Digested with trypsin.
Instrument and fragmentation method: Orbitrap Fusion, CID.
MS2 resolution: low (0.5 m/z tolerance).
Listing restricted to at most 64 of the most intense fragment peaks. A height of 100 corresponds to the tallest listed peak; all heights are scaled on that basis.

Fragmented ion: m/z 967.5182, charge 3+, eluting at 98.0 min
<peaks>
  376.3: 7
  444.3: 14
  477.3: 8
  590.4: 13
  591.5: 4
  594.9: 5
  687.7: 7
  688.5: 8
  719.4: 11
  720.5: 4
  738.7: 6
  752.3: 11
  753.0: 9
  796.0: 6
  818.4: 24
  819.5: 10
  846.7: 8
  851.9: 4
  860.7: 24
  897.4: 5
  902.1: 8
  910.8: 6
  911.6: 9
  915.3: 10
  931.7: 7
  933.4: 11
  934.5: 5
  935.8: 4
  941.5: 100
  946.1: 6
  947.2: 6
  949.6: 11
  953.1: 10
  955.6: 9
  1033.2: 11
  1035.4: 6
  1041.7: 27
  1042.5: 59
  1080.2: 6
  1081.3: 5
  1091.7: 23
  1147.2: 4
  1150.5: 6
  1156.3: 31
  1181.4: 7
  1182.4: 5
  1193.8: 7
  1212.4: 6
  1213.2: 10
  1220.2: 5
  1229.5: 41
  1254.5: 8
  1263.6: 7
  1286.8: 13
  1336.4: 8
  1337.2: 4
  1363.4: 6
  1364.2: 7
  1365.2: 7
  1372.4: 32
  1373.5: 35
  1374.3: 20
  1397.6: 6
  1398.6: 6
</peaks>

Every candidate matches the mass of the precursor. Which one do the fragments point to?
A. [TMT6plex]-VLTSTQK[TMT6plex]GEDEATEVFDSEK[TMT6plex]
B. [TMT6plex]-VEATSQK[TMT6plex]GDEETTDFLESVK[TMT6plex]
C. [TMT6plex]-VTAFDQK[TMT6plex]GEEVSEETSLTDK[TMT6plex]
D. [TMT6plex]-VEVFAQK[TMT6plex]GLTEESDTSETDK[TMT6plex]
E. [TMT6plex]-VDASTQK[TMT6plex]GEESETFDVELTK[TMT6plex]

Answer E: [TMT6plex]-VDASTQK[TMT6plex]GEESETFDVELTK[TMT6plex]. b and y ions matched: 6 for A, 8 for B, 3 for C, 3 for D and 27 for E.

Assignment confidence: very strong, 99%
Annotation: 1042.5: b15^2, 1229.5: y18^2, 1156.3: b17^2, 860.7: b12^2, 818.4: y5, 1091.7: b16^2, 444.3: b2, 1286.8: y19^2, 590.4: y3, 719.4: y4, 933.4: y6, 752.3: b10^2, 1033.2: b15-H2O^2, 819.5: y5+i, 477.3: y2, 376.3: y1, 1193.8: y17^2, 1035.4: y14^2, 1397.6: y10, 934.5: y6+i, 594.9: b7^2, 720.5: y4+i